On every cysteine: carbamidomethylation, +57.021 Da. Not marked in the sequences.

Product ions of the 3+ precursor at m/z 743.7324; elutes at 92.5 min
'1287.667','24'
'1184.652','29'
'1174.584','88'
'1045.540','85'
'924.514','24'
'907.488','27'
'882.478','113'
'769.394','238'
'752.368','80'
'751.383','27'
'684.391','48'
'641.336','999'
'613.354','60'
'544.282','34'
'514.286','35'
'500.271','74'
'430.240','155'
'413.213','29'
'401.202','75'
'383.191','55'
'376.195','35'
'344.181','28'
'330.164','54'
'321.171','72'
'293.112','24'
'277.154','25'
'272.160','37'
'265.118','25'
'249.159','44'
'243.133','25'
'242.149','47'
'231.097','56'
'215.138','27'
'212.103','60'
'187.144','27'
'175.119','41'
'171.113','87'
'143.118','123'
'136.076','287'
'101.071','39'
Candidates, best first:
1) AVTEVLAR(cit)TIEYLQPNPASR - confident, 99%
Modifications: citrullination on R8 | Formula: C98H161N27O32 | Explained intensity: 98% | Source protein: Endophilin-A2 (SH3GL1, Q99961) | Position in protein: 46-65 | Taxon: Homo sapiens | Precursor neutral mass: 2228.175 Da
Labelled peaks: 101.071 -> imm. Q, 136.076 -> imm. Y, 143.118 -> a2, 171.113 -> b2, 175.119 -> y1, 187.144 -> TI-CO internal, 212.103 -> PN internal, 215.138 -> TI internal, 231.097 -> TE internal, 242.149 -> LQ internal, 243.133 -> IE internal, 249.159 -> YL-CO internal, 265.118 -> EY-CO internal, 272.160 -> b3, 277.154 -> YL internal, 293.112 -> EY internal, 321.171 -> y6^2+, 330.164 -> VTE internal, 344.181 -> TIE internal, 376.195 -> y7-H2O^2+, 383.191 -> b4-H2O, 401.202 -> b4, 413.213 -> y4-NH3, 430.240 -> y4, 500.271 -> b5, 544.282 -> y5, 613.354 -> b6, 641.336 -> y6, 684.391 -> b7, 751.383 -> y7-H2O, 752.368 -> y7-NH3, 769.394 -> y7, 882.478 -> y8, 924.514 -> b9-H2O, 1045.540 -> y9, 1174.584 -> y10, 1184.652 -> b11, 1287.667 -> y11

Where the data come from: In terms of species, the sample is from Homo sapiens. Sample details: material: saliva; clinical group: healthy; fraction: 8. The digesting enzyme was trypsin. Fragmented using HCD.